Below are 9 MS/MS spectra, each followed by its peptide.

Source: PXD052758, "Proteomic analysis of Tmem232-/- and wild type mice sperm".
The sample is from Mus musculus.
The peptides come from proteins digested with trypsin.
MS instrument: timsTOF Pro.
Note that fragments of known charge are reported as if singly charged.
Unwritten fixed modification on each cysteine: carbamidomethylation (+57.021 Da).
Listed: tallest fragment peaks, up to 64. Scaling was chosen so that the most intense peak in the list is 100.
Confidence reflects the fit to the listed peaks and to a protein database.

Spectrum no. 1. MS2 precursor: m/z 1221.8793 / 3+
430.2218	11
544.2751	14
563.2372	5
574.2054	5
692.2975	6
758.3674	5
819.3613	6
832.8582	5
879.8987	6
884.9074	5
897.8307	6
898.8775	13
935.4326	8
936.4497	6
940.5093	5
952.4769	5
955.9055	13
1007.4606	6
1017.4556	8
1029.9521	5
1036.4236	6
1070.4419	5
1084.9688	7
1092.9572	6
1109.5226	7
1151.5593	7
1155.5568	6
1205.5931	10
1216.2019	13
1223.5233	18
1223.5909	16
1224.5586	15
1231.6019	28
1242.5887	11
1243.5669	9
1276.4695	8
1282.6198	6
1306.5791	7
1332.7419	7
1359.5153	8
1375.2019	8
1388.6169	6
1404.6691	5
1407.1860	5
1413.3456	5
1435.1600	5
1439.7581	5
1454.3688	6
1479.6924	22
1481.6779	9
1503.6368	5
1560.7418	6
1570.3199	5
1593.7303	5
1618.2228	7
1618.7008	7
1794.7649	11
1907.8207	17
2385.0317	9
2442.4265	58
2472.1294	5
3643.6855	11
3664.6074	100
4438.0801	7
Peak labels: 430.2218 is y4+; 544.2751 is y5+; 758.3674 is y7+; 1017.4556 is y9+; 1479.6924 is y13+; 1593.7303 is y14+; 935.4326 is y16++; 692.2975 is b6+; 1794.7649 is b15+; 1907.8207 is b16+; 1092.9572 is b18++; 574.2054 is b5-NH3+; 1216.2019 is prec-NH3+++
Hits:
* FQDEATCKDTCPPLMLYNPTTYQMDVNPEGK, probability 90%
Modifications: only the fixed ones; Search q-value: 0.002; Neutral mass: 3662.616 Da; Stretches of unproven order: F1-T6, C7-M15, P19-Y22, Q23-M24, D25-V26, P28-K31

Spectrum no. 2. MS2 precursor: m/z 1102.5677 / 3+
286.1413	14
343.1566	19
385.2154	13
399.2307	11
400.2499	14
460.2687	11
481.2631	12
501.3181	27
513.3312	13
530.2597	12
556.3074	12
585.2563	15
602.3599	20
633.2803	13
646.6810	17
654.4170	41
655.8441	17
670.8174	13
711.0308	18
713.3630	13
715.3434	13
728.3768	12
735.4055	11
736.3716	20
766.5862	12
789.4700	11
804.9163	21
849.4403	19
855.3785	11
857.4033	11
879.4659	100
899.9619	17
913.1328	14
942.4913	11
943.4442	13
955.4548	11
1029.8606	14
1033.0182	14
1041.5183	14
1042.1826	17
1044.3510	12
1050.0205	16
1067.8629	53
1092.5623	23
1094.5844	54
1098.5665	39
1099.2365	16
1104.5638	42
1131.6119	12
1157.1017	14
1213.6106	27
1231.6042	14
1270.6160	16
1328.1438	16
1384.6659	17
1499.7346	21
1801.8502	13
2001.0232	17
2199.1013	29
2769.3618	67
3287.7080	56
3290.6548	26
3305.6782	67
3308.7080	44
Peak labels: 501.3181 is y4+; 602.3599 is y5+; 879.4659 is y7+; 804.9163 is y14++; 1094.5844 is y20++; 633.2803 is b5+; 1499.7346 is b13+; 849.4403 is b15++; 899.9619 is b16++; 385.2154 is y3-NH3+; 481.2631 is y8-NH3++; 1041.5183 is b19-H2O++; 3305.6782 is prec+
Hits:
* LQDFEEEVKPIGNVVTEATLDVYNTVVQR, probability 90%
Modifications: none; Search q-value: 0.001; Neutral mass: 3304.681 Da; Stretches of unproven order: L1-E5, E6-K9, P10-N13, E17-V22, Y23-N24, V26-R29

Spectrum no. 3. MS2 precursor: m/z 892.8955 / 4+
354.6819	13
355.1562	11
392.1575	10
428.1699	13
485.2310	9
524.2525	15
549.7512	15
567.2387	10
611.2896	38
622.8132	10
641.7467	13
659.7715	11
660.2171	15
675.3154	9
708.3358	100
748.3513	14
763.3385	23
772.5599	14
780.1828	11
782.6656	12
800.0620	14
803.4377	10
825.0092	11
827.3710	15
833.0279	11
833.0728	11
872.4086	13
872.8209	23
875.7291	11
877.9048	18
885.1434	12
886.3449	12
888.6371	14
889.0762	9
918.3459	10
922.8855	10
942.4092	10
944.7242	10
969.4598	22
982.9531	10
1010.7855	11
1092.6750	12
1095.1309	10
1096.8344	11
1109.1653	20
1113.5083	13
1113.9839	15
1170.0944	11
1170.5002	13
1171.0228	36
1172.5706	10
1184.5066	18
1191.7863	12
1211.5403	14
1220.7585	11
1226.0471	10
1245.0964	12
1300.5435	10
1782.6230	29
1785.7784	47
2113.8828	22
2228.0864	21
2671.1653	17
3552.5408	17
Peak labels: 524.2525 is y4+; 611.2896 is y5+; 708.3358 is y6+; 969.4598 is y8+; 485.2310 is y8++; 549.7512 is y9++; 918.3459 is b8+; 1113.5083 is b19++; 1170.5002 is b20++; 1300.5435 is b22++; 1211.5403 is y10-H2O+; 888.6371 is prec-NH3++++
Hits:
* EDTGCNLQHISDRENIDDLNMEFNPSDHPR, probability 90%
Modifications: only the fixed ones; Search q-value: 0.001; Neutral mass: 3567.553 Da; Stretches of unproven order: E1-Q8, H9-L19, F23-N24, D27-R30

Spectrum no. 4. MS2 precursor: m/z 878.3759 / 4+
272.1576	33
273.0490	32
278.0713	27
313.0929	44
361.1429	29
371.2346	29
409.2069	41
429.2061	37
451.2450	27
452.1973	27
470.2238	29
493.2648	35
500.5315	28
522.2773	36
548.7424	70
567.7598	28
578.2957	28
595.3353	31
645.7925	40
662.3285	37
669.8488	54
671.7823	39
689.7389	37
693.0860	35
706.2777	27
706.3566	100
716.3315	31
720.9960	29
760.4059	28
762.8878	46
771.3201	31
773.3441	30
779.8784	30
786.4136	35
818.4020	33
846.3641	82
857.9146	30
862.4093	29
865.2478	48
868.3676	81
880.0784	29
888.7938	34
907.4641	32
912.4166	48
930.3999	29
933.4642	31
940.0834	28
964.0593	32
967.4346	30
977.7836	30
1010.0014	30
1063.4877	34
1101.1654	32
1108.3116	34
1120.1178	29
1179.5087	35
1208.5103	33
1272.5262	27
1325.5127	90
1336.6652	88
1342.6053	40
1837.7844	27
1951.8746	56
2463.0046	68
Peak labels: 409.2069 is y3+; 1179.5087 is y9+; 1342.6053 is y10+; 846.3641 is y13++; 1951.8746 is y15+; 1272.5262 is y20++; 578.2957 is b5+; 706.3566 is b6+; 967.4346 is b8+; 548.7424 is b9++; 771.3201 is b13-H2O++; 930.3999 is b16-NH3++; 429.2061 is int(AQQT)
Hits:
* LQHAQQTCEDCSTLFGEYYCSICHLFDK, probability 90%
Modifications: only the fixed ones; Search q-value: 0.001; Neutral mass: 3509.474 Da; Stretches of unproven order: L1-Q5, T7-C8, D10-T13, L14-F15, G16-Y18, C20-L25, F26-K28

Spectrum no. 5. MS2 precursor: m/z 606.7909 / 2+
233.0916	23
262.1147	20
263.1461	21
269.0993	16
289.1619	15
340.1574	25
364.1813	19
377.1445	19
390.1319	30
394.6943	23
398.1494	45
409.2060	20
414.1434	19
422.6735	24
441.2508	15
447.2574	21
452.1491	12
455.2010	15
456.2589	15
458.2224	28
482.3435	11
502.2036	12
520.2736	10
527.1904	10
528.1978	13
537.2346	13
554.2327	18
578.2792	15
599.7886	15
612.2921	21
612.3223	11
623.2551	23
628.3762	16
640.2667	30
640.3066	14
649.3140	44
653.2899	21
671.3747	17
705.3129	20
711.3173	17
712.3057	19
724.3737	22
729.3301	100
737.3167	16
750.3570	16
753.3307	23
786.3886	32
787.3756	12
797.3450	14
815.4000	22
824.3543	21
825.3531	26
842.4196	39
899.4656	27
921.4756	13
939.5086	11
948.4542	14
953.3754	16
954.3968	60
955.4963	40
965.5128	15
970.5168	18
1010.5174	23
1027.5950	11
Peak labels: 649.3140 is y5+; 786.3886 is y6+; 899.4656 is y7+; 970.5168 is y8+; 824.3543 is b7+; 953.3754 is b8+
Hits:
* [Gln->pyro-Glu]-QMAIHMEELK, probability 90%
Modifications: cyclisation to pyroglutamate on the N-terminus; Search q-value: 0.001; Neutral mass: 1211.567 Da; Stretches of unproven order: Q1-M2, M6-E7, L9-K10

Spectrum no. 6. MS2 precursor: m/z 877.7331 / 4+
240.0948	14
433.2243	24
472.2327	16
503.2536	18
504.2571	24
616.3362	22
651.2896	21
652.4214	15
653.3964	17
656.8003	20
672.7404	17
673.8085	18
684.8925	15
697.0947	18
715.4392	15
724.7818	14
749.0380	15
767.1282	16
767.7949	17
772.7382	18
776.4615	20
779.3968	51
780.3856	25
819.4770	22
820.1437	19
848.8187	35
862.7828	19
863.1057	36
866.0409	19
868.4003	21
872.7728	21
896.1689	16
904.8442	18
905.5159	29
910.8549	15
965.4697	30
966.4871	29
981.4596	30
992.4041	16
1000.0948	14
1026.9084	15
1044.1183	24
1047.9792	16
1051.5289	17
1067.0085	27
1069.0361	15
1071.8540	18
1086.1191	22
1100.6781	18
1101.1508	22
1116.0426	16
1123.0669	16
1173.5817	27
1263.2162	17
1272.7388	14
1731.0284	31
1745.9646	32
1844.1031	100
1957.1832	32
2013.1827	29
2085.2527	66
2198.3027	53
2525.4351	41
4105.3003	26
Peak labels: 503.2536 is y5+; 616.3362 is y6+; 779.3968 is y7+; 965.4697 is y8+; 1731.0284 is b16+; 1844.1031 is b17+; 1957.1832 is b18+; 2085.2527 is b20+; 2198.3027 is b21+; 776.4615 is b22+++; 819.4770 is b23+++; 2525.4351 is b24-H2O+; 1263.2162 is b24-H2O++
Hits:
* ALHHITTLLRPGGHLLLIGALEESWYLAGEAR, probability 90%
Modifications: none; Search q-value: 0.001; Neutral mass: 3506.903 Da; Stretches of unproven order: A1-L16, G19-A20, A28-R32

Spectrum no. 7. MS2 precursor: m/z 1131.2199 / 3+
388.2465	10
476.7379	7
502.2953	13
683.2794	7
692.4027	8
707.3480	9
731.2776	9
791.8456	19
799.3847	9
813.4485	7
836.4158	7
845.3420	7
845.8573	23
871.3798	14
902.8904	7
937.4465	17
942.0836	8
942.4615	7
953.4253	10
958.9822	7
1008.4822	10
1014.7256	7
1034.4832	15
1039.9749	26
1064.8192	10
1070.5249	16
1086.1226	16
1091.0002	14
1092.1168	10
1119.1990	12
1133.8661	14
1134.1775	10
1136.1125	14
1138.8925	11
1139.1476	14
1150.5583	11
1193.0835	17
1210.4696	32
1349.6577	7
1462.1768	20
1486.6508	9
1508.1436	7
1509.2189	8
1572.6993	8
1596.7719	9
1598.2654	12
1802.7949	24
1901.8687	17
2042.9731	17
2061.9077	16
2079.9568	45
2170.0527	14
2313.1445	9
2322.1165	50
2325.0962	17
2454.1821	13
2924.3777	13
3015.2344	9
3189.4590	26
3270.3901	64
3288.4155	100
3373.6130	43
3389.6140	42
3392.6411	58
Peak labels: 707.3480 is y7+; 836.4158 is y8+; 937.4465 is y9+; 1008.4822 is y10+; 1150.5583 is y12+; 1349.6577 is y15+; 2322.1165 is y24+; 813.4485 is b8+; 942.4615 is b9+; 1070.5249 is b10+; 2042.9731 is b19+; 2313.1445 is b23+
Hits:
* ATVVVVEDEQPGPSTFKEEGAAAAATEGTTATEK, probability 90%
Modifications: none; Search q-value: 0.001; Neutral mass: 3390.638 Da; Stretches of unproven order: A1-D8, P11-E19, G20-A22, G28-K34

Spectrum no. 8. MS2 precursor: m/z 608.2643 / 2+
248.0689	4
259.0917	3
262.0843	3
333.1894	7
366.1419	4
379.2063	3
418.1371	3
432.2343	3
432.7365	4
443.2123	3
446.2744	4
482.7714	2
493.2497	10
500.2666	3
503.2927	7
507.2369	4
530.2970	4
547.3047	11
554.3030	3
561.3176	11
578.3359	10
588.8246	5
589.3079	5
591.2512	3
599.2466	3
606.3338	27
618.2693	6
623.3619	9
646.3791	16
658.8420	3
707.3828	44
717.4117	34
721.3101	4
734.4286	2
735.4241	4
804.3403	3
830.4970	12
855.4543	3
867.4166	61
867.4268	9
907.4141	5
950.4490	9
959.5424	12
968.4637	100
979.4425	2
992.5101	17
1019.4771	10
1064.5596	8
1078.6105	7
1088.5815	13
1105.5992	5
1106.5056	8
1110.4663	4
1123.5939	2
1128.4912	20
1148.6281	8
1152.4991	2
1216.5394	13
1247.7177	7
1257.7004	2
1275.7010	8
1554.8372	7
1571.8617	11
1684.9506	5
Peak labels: 333.1894 is y2+; 446.2744 is y3+; 503.2927 is y4+; 707.3828 is y6+; 867.4166 is y7+; 968.4637 is y8+; 1128.4912 is y9+; 248.0689 is b2+; 950.4490 is y8-H2O+; 1110.4663 is y9-H2O+; 262.0843 is int(CT)
Hits:
* SCTCFGGLWK, probability 99%
Modifications: only the fixed ones; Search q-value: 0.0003; Neutral mass: 1214.514 Da; Stretches of unproven order: F5-G6, W9-K10

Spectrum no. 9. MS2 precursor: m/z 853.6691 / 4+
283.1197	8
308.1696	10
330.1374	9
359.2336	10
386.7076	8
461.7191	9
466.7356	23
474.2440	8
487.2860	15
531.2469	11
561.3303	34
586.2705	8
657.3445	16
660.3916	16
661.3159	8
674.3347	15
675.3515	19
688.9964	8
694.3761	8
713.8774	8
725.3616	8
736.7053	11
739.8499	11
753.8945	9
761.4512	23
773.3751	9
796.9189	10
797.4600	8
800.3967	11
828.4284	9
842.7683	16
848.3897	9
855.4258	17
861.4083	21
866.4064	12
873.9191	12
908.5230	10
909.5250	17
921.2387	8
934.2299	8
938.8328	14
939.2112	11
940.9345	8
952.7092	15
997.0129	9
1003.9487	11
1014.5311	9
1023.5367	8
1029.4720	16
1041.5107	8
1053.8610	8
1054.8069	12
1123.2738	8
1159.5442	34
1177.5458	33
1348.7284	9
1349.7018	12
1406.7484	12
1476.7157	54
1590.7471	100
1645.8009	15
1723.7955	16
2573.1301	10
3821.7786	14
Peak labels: 359.2336 is y3+; 561.3303 is y5+; 660.3916 is y6+; 761.4512 is y7+; 908.5230 is y8+; 1023.5367 is y9+; 1348.7284 is y12+; 800.3967 is b7+; 474.2440 is b8++; 1177.5458 is b10+; 674.3347 is b12++; 1476.7157 is b13+; 1590.7471 is b14+; 861.4083 is b15++; 694.3761 is y13-H2O++; 586.2705 is b5-H2O+; 1159.5442 is b10-H2O+
Hits:
* LHESHPVFTEIGENMWVGPVEDFTVTTAIR, probability 90%
Modifications: none; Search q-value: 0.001; Neutral mass: 3410.647 Da; Stretches of unproven order: L1-V7, T9-E10, I11-G12, W16-G18, P19-E21, A28-R30